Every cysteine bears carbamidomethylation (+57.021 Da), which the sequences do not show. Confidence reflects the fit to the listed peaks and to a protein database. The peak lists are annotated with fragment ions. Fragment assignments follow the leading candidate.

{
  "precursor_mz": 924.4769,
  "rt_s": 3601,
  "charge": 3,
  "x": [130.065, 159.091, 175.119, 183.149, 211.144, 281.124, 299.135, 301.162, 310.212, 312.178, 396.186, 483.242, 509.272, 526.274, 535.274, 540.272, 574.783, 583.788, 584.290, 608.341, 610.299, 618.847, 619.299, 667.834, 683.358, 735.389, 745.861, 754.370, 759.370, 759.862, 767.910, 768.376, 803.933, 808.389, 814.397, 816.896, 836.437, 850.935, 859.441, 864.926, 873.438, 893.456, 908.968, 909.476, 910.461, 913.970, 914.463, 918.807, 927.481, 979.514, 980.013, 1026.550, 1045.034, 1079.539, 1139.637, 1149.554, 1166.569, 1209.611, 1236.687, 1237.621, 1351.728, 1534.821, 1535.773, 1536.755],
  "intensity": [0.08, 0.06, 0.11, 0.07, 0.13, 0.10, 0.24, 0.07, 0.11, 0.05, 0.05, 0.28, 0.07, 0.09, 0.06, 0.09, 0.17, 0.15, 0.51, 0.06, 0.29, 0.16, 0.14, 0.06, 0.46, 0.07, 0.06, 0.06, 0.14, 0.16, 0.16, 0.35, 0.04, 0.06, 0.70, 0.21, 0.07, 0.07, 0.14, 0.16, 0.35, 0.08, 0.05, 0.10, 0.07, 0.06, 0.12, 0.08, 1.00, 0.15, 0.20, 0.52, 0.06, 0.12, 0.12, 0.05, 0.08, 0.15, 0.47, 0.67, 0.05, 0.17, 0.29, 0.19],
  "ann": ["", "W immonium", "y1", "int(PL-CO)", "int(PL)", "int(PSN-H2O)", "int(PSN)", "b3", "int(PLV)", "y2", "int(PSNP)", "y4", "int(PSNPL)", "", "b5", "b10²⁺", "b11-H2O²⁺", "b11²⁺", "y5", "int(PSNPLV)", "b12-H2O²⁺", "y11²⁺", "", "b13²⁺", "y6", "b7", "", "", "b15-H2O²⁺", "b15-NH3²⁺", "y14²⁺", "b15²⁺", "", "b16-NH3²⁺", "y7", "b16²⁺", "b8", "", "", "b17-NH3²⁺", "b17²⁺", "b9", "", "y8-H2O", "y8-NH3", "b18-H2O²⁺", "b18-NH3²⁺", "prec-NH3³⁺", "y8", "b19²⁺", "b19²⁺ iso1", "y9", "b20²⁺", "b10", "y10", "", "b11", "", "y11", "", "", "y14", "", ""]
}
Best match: GSRPHSLTGWSAPSNPLVIMVTGNHR
Chance of being right: 99%
Modifications: none
Calculated mass: 2770.4086 Da
Mass error: +0.1 ppm
Backbone bonds with an ion: 19 of 25
Neutral mass: 2770.409 Da

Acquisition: Sampled organism(s): Homo sapiens. Proteolysis was carried out with trypsin. Fragmentation type: HCD.